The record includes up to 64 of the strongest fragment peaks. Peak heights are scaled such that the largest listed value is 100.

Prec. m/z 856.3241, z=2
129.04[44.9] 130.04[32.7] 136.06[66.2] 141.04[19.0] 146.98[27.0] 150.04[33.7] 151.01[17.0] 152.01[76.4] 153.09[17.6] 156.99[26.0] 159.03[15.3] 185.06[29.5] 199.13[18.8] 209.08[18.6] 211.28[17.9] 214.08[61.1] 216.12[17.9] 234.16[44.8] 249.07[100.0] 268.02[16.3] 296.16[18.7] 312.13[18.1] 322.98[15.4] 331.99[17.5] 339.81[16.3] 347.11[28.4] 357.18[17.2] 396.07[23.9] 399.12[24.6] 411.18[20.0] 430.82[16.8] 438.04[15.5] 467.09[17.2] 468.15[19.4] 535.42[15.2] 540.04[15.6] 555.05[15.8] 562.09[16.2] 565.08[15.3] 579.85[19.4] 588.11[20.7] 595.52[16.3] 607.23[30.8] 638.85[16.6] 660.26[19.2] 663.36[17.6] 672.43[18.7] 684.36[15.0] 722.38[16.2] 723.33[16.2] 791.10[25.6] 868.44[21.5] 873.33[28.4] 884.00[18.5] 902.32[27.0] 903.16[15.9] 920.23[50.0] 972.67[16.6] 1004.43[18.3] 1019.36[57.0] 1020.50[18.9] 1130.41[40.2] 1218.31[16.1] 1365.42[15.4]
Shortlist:
  TM[+15.9949]FAQVES[+79.9663]DDEESK (confident)
Modifications: oxidation on M2 and phosphorylation on S8 | Molecular formula: C66H103N16O33PS | Calculated mass: 1710.6332 Da | Error: +0.3 ppm | Matched intensity: 28% | Precursor neutral mass: 1710.634 Da | Stretches of unproven order: T1-M2, Q5-S8, D10-E12
Annotated peaks: 146.98 is y1+; 234.16 is y2+; 607.23 is y5+; 722.38 is y6+; 249.07 is b2+; 396.07 is b3+; 467.09 is b4+; 129.04 is y1-H2O+; 216.12 is y2-H2O+; 920.23 is y8-H3PO4+; 1019.36 is y9-H3PO4+; 1020.50 is y9-H3PO4+ 13C

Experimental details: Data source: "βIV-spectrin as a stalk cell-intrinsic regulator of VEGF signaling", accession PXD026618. The sample was prepared from Mus musculus. The sample: material: endothelial cells; extract: phosphopeptide enrichment, TiO2. Instrument for these spectra: Orbitrap Fusion Lumos. MS2 resolution: low (0.5 m/z tolerance).